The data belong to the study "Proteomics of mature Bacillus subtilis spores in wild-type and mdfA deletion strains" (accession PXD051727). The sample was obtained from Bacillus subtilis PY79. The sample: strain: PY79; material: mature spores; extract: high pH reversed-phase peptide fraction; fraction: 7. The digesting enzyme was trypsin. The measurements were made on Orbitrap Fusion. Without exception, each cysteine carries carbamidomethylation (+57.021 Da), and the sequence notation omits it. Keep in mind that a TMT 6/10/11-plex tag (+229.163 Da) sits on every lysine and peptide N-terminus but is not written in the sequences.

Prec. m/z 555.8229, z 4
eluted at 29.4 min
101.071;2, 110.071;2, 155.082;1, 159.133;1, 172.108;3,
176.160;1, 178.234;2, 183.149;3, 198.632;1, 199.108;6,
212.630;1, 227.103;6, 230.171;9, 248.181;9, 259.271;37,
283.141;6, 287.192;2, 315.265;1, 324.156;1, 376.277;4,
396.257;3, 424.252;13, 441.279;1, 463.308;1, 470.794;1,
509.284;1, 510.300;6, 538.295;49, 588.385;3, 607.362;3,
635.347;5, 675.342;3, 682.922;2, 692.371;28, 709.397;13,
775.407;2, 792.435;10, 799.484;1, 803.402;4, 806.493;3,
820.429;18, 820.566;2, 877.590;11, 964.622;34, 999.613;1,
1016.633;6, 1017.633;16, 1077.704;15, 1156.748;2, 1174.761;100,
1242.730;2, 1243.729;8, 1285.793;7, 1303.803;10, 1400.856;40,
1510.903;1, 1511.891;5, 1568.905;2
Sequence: GHNPGQPEPLSGSKK
Match probability: 99%
Other contenders: none
Modified residues: only the fixed ones | Elemental formula: C89[13C]12H165N24[15N]3O28 | Mass error: -0.3 ppm | Matched intensity: 76% | Backbone bonds with an ion: 13 of 14 | Source protein: Small, acid-soluble spore protein P (sspP, P71032) | Position in protein: 17-31 | Taxon: Bacillus subtilis | Observed mass: 2219.262 Da | Residues whose order the peaks leave open: S13-K14
Fragment annotation:
Imm-Q: 101.07
Imm-H: 110.07
internal PG: 155.08
internal PE-CO: 199.11
b2^2+: 212.63
internal PE: 227.10
tag ion: 230.17
internal PGQ: 283.14
b1: 287.19
internal PEP: 324.16
y1: 376.28
a2: 396.26
b2: 424.25
b3: 538.30
b4: 635.35
b5-NH3: 675.34
b5: 692.37
a6: 792.44
internal PLSGSK: 799.48
b6-NH3: 803.40
b6: 820.43
y3: 820.57
y4: 877.59
y5: 964.62
y6: 1077.70
y7-H2O: 1156.75
y7: 1174.76
y8-H2O: 1285.79
y8: 1303.80
y9: 1400.86
y10-H2O: 1510.90
y10-NH3: 1511.89
y11-NH3: 1568.91